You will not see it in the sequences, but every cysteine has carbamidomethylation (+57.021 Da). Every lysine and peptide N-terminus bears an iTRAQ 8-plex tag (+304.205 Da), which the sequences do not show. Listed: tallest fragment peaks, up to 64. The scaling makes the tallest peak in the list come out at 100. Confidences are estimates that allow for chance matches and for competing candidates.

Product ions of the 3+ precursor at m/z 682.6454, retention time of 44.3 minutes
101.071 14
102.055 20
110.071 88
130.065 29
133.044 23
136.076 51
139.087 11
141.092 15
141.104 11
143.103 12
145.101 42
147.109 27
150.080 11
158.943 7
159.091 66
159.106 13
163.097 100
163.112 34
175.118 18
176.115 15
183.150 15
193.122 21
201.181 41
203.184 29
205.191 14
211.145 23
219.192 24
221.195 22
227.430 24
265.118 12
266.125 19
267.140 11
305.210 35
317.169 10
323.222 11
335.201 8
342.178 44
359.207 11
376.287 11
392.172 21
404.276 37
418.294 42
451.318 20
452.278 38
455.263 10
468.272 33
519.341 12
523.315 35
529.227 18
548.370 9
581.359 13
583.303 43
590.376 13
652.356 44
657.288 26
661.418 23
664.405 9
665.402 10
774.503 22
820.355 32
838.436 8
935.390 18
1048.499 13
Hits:
  FAEWCLDYGAHGCR | confident
Molecular formula: C83[13C]7H128N25[15N]O25S2; Bond coverage: 10 of 13
Assigned peaks: {"immonium H": 110.071, "immonium W": 159.091, "immonium Y": 136.076, "b3": 652.356, "b1": 452.278, "cleaved tag": 305.210, "b2": 523.315, "y7": 820.355, "y6": 657.288, "immonium C(cam)": 133.044, "y3": 392.172, "immonium E": 102.055, "int. GAH": 266.125, "y4": 529.227, "y1": 175.118, "y8": 935.390, "y4++": 265.118, "b4": 838.436}

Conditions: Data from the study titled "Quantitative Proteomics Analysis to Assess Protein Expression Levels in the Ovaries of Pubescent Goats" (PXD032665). Biological source: Capra hircus. Sample details: strain: Anhui white goat; material: ovary; itraq mix: prepubertal and pubertal ovaries. Digestion of the proteins employed trypsin. Instrument for these spectra: Q Exactive HF.